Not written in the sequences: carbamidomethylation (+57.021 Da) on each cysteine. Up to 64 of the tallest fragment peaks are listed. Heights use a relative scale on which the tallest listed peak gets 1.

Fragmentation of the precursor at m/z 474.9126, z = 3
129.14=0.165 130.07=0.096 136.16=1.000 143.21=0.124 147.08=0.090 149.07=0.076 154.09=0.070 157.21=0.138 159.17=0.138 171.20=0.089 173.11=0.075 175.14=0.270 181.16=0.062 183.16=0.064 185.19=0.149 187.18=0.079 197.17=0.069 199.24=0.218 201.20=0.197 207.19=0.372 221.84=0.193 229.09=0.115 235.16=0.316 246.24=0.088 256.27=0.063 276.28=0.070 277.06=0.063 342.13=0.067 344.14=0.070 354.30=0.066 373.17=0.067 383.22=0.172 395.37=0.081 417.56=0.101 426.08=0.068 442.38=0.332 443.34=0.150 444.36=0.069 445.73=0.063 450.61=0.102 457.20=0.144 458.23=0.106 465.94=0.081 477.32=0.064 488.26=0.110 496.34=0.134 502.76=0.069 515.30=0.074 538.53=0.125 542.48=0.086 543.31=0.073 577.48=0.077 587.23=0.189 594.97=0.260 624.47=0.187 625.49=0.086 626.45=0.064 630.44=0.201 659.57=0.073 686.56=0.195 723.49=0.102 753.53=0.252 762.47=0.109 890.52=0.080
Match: YALANHEQIHAR
Estimated confidence: very high, 99%
Mods: none
Formula: C62H95N21O18
Monoisotopic mass: 1421.7164 Da
Intensity explained: 43%
Cleavages seen: 11 of 11
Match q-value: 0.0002
From protein: 3'-phosphate/5'-hydroxy nucleic acid ligase (DR_0430, Q9RX85)
Measured neutral mass: 1421.716 Da
Residues whose order the peaks leave open: none
Interpreted peaks:
129.14=0.165[unassigned] 130.07=0.096[unassigned] 136.16=1.000[immonium Y] 143.21=0.124[unassigned] 147.08=0.090[unassigned] 149.07=0.076[unassigned] 154.09=0.070[unassigned] 157.21=0.138[unassigned] 159.17=0.138[unassigned] 171.20=0.089[unassigned] 173.11=0.075[unassigned] 175.14=0.270[y1] 181.16=0.062[unassigned] 183.16=0.064[unassigned] 185.19=0.149[unassigned] 187.18=0.079[unassigned] 197.17=0.069[unassigned] 199.24=0.218[unassigned] 201.20=0.197[unassigned] 207.19=0.372[a2] 221.84=0.193[unassigned] 229.09=0.115[unassigned] 235.16=0.316[b2] 246.24=0.088[y2] 256.27=0.063[unassigned] 276.28=0.070[unassigned] 277.06=0.063[unassigned] 342.13=0.067[unassigned] 344.14=0.070[unassigned] 354.30=0.066[unassigned] 373.17=0.067[unassigned] 383.22=0.172[y3] 395.37=0.081[unassigned] 417.56=0.101[unassigned] 426.08=0.068[unassigned] 442.38=0.332[unassigned] 443.34=0.150[unassigned] 444.36=0.069[unassigned] 445.73=0.063[y7^2+] 450.61=0.102[unassigned] 457.20=0.144[unassigned] 458.23=0.106[unassigned] 465.94=0.081[unassigned] 477.32=0.064[unassigned] 488.26=0.110[unassigned] 496.34=0.134[y4] 502.76=0.069[y8^2+] 515.30=0.074[b5-H2O] 538.53=0.125[y9^2+] 542.48=0.086[unassigned] 543.31=0.073[unassigned] 577.48=0.077[unassigned] 587.23=0.189[unassigned] 594.97=0.260[y10^2+] 624.47=0.187[y5] 625.49=0.086[y5 M+1] 626.45=0.064[unassigned] 630.44=0.201[y11^2+] 659.57=0.073[unassigned] 686.56=0.195[unassigned] 723.49=0.102[unassigned] 753.53=0.252[y6] 762.47=0.109[unassigned] 890.52=0.080[y7]

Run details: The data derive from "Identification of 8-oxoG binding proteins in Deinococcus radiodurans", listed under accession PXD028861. Taxonomy: Deinococcus radiodurans R1 = ATCC 13939 = DSM 20539. The sample: strain: R1 (ATCC 13939); material: whole-cell lysate; genotype: wild type; treatment: 8-oxoG-modified RNA bait; medium: TGY; time: harvested at OD600 0.8; extract: RNA affinity pull-down eluate. Digestion: trypsin. Fragmentation | HCD. Expect fragment mass errors of up to 0.5 m/z.